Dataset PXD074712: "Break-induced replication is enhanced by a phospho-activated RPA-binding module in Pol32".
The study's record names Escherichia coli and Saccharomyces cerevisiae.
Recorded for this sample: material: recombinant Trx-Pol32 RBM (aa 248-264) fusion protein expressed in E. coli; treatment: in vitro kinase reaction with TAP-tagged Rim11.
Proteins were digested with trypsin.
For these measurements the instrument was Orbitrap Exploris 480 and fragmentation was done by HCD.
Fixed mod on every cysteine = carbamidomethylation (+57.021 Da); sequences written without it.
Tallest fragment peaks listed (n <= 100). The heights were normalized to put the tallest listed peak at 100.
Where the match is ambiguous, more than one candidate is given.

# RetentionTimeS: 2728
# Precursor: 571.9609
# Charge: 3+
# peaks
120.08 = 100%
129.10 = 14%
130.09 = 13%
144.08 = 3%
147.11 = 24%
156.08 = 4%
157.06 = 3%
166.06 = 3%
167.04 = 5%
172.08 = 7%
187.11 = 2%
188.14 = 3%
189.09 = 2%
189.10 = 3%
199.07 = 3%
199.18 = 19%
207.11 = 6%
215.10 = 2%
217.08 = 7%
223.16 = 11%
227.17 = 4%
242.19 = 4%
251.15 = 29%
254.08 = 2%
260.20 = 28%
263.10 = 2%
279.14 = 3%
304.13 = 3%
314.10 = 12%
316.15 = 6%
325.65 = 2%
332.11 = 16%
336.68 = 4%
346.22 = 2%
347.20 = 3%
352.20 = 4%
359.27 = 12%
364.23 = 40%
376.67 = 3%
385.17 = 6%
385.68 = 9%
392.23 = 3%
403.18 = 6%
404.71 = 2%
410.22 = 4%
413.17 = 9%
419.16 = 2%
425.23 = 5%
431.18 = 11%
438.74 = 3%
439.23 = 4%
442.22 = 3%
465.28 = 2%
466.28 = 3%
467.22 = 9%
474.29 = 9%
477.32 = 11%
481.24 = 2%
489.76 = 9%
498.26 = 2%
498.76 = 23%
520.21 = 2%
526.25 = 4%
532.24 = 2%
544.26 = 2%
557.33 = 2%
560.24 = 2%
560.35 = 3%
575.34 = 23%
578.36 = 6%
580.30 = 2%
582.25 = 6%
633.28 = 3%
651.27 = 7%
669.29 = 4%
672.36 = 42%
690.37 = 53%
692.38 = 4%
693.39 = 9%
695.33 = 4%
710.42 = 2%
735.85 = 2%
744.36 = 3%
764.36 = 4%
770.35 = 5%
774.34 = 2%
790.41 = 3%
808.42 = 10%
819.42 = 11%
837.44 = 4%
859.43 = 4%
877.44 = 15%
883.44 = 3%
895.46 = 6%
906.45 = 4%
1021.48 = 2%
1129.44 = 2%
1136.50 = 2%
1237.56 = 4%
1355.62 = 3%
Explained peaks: none made
What it could be: none found
Measured neutral mass: 1712.861 Da